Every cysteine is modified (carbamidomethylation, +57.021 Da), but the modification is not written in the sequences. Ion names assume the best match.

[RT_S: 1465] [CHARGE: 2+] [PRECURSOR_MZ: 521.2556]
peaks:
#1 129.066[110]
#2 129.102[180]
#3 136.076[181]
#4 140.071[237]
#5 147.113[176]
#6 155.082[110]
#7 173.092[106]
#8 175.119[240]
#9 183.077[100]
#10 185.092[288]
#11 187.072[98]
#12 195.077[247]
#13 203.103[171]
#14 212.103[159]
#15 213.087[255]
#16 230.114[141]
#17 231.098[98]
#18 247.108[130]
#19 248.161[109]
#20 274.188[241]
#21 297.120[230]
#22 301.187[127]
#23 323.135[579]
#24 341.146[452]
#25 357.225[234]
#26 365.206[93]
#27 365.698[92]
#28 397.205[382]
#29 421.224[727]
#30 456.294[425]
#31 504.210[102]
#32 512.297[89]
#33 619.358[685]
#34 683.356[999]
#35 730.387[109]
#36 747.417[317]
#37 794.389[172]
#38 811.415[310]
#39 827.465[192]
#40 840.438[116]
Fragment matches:
* 136.076 = immonium Y
* 175.119 = y1
* 203.103 = a2
* 212.103 = internal TQ-18
* 213.087 = b2-18
* 230.114 = internal TQ
* 231.098 = b2
* 274.188 = y2
* 341.146 = b3-18
* 357.225 = y3-64
* 421.224 = y3
* 456.294 = y4-64
* 504.210 = b4-18
* 619.358 = y5-64
* 683.356 = y5
* 747.417 = y6-64
* 794.389 = y6-17
* 811.415 = y6
Assignment: ETQYVM(ox)VR (99%)
Modifications: oxidation on M6 | Molecular formula: C44H72N12O15S | Theoretical neutral mass: 1040.4961 Da | Intensity explained: 60% | Protein match: Large ribosomal subunit protein uL2 (rplB, A0AA86AND8) | Species: Sulfurospirillum multivorans | Precursor neutral mass: 1040.497 Da | Order not fixed by the main ion series: E1-T2, Y4-V5

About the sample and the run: The study's record names Sulfurospirillum multivorans and Sulfurospirillum cavolei NBRC 109482. Sample conditions: material: cells; extract: crude extract, short SDS gel cleanup. Proteins were proteolysed with trypsin. The spectra come from Orbitrap Fusion, and fragmentation was by HCD.